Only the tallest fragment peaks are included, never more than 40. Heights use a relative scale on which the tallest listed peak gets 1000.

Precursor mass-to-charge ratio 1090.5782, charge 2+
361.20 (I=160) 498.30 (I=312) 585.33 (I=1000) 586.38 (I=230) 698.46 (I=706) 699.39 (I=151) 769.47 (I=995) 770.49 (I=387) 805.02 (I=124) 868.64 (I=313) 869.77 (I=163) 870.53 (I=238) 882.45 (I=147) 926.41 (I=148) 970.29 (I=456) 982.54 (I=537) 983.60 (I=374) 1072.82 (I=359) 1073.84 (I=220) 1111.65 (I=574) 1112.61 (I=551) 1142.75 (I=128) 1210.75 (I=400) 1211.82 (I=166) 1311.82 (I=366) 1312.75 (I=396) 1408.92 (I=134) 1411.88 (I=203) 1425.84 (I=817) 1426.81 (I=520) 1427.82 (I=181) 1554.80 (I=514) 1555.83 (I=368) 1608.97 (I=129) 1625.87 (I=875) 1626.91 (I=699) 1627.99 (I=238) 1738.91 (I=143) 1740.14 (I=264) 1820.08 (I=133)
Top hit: IQSIIAENTVENVALSHWR
P(correct): 99%
PTMs: none
Mass error: +1.5 ppm
From protein: Uncharacterized protein (Tb11.01.1840, Q383S1)
Residues: 135-153
Peaks accounted for: 361.20 y2; 498.30 y3; 585.33 y4; 698.46 y5; 769.47 y6; 868.64 y7; 982.54 y8; 1111.65 y9; 1210.75 y10; 1311.82 y11; 1425.84 y12; 1554.80 y13; 1625.87 y14; 1738.91 y15; 926.41 y16 2+; 970.29 y17 2+; 1312.75 b12; 1411.88 b13; 1820.08 b17; 586.38 y4 isotope; 699.39 y5 isotope; 770.49 y6 isotope; 869.77 y7 isotope; 983.60 y8 isotope; 1211.82 y10 isotope; 1426.81 y12 isotope; 1555.83 y13 isotope; 1626.91 y14 isotope

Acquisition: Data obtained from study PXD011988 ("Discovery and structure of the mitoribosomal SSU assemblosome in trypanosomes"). The sample analysed here came from Trypanosoma brucei brucei TREU927. The protease used was trypsin. Analysis was carried out on LTQ Orbitrap Elite. The fragment scans are low resolution (about ±0.5 m/z).